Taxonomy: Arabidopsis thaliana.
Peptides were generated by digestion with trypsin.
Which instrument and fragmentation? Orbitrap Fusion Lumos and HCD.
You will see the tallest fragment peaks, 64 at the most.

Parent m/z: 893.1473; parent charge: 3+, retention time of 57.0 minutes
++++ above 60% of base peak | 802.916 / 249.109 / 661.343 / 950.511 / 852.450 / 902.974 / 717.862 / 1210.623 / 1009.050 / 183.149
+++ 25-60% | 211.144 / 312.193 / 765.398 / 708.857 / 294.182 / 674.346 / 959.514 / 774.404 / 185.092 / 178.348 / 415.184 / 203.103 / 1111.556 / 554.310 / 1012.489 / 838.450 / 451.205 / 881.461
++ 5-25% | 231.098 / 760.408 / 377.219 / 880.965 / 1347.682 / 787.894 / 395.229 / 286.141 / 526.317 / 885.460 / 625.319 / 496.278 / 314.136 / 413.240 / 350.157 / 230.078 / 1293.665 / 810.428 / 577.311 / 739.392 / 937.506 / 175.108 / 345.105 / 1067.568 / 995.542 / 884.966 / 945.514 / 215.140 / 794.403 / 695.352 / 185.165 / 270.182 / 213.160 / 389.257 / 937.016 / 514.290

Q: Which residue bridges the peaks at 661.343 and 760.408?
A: A residue mass of 99.068, that of valine (V), matches the observed gap of 99.065.

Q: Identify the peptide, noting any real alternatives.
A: IVGFHGQASDVVHSIGVTIVPITTTE
Confidence in the match: 99%

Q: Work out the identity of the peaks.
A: 802.916 = b16^2+ | 249.109 = y2 | 661.343 = y6 | 950.511 = b19-18^2+ | 852.450 = b17^2+ | 902.974 = b18^2+ | 717.862 = b14^2+ | 1210.623 = b12 | 1009.050 = b20^2+ | 183.149 = int(PI-28) | 211.144 = int(PI) | 312.193 = int(PIT) | 765.398 = b15-18^2+ | 708.857 = b14-18^2+ | 294.182 = int(PIT-18) | 674.346 = b13^2+ | 959.514 = b19^2+ | 774.404 = b15^2+ | 185.092 = int(TT-18) | 203.103 = int(TT) | 1111.556 = b11 | 554.310 = b5 | 1012.489 = b10 | 451.205 = y4 | 231.098 = y2-18 | 760.408 = y7 | 1347.682 = b13 | 526.317 = a5 | 413.240 = int(PITT) | 350.157 = y3 | 810.428 = b8 | 739.392 = b7 | 175.108 = int(TT-28) | 215.140 = int(TI) | 794.403 = b16-17^2+ | 185.165 = a2 | 270.182 = b3 | 213.160 = b2 | 514.290 = int(PITTT)